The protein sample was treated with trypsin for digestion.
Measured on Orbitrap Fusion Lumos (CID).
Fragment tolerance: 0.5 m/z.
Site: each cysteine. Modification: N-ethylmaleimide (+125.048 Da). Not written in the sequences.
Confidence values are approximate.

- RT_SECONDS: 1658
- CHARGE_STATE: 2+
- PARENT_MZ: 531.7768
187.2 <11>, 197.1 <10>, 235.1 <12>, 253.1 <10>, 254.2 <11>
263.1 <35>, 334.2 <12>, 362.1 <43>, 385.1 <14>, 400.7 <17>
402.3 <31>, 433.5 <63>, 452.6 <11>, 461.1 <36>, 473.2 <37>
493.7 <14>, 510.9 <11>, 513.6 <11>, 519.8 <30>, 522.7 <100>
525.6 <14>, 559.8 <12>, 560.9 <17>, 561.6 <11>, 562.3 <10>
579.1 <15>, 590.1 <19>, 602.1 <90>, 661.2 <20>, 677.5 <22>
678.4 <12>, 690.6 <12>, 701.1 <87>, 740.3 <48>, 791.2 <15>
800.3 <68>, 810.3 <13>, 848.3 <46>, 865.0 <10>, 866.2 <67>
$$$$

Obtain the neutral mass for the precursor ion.
1061.539 Da, which is the difference m/z − 1.00728 multiplied by 2.

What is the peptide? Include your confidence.
FDVVEAPASK (99%)

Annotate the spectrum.
235.1: a2; 263.1: b2; 334.2: a3; 362.1: b3; 385.1: y4-17; 400.7: y8^2; 402.3: y4; 461.1: b4; 473.2: y5; 522.7: precursor-18^2; 590.1: b5; 602.1: y6; 661.2: b6; 701.1: y7; 800.3: y8